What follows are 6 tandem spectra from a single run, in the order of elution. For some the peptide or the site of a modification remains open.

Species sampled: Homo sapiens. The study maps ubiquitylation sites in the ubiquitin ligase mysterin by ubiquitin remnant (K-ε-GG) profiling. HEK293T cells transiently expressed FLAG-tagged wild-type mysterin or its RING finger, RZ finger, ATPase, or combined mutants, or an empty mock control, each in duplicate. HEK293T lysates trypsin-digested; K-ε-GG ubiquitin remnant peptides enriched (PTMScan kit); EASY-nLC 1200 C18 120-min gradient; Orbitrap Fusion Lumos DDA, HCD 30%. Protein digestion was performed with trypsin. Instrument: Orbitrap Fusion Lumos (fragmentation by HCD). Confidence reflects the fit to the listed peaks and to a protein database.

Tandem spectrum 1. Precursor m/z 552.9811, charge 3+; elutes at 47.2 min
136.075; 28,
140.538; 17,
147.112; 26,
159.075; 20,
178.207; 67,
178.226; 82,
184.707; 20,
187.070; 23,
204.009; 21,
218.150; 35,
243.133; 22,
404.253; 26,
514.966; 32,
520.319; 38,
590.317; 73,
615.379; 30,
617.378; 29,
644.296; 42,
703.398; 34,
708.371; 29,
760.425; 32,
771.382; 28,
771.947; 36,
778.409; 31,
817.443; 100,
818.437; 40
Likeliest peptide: KLLEGGK(gg)GGIADSVAK - 75% or K(gg)LLEGGKGGIADSVAK - 20%
Annotation (best match):
y1 147.112
y2 218.150
y4 404.253
y6 590.317
y7 703.398
y8 760.425
y9 817.443
y14^2 708.371

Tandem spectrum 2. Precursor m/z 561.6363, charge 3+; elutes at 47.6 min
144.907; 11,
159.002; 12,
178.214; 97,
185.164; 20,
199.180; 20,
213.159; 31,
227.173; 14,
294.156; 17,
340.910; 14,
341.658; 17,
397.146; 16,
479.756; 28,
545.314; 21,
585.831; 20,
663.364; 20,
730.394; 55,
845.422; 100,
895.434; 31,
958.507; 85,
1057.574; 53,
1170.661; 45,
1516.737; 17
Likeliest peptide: GAGNNVLVIDGQQK(gg)R - 90%
Annotation:
y3 545.314
y5 730.394
y6 845.422
y7 958.507
y7^2 479.756
y8 1057.574
y9 1170.661
y9^2 585.831
b5-NH3 397.146
internal-VL-CO 185.164
internal-VL 213.159

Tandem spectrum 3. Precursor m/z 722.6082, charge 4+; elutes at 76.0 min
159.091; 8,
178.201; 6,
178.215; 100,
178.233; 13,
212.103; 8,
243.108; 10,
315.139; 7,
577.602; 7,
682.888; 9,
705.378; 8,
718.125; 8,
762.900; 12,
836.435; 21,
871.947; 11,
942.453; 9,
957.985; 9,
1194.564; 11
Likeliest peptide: MAK(gg)NWSAAGNAFC(cam)QAAQLHLQLQSK - 60%
Annotation:
y12^2 682.888
y13^2 762.900
y14^2 836.435
y15^2 871.947
internal-AGN 243.108
immonium W 159.091

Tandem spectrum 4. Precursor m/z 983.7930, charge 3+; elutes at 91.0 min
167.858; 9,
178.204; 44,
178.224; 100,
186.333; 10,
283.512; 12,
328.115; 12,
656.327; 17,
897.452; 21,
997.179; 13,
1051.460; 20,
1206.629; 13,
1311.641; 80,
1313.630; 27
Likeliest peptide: K(gg)TFESTENPDDFLPSVMTC(cam)VNYLK - 60%
Annotation:
y7 897.452
y11 1311.641
y11^2 656.327
b8 1051.460
internal-PDD 328.115

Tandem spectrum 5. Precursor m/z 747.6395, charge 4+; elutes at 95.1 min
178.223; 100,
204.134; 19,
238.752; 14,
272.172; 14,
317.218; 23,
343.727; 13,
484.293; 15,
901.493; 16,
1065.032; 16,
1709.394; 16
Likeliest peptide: YKLPIPFPEGK(gg)VLDDMEGNQWVLGK - 35% or YK(gg)LPIPFPEGKVLDDMEGNQWVLGK - 25%
Annotation (best match):
y2 204.134
y3 317.218
y8 901.493
y18^2 1065.032
b4-H2O 484.293

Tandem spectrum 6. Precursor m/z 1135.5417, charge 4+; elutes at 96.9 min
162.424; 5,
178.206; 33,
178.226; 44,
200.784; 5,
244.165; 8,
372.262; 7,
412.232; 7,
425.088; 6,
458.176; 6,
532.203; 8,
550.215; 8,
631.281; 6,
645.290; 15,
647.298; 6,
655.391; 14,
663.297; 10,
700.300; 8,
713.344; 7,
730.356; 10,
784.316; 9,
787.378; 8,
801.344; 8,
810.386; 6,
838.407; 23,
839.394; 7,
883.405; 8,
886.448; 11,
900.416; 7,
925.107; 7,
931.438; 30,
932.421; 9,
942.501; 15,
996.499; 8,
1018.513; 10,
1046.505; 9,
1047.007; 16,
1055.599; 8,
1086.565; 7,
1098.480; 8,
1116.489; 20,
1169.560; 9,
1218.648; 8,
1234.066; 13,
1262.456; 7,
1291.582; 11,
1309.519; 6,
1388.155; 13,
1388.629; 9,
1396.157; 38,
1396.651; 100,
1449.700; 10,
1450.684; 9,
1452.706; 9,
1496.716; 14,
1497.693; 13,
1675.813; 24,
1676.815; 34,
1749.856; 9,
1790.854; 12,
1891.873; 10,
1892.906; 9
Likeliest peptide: GDFETIK(gg)IC(cam)DVGVSLPLDENMTVTDPEAC(cam)YIGTEPWKPK - 90%
Annotation:
y2 244.165
y3 372.262
y5 655.391
y8 942.501
y9 1055.599
y10 1218.648
y12 1449.700
y14 1675.813
y14^2 838.407
y15 1790.854
y16 1891.873
y18^2 1046.505
y24^2 1396.157
y25^2 1452.706
b5 550.215
b6 663.297
b8 1018.513
b10^2 647.298
b5-H2O 532.203
b6-H2O 645.290
internal-PWK 412.232
internal-PLDENM 700.300
y18^2 13C 1047.007
y24^2 13C 1396.651
y14 13C 1676.815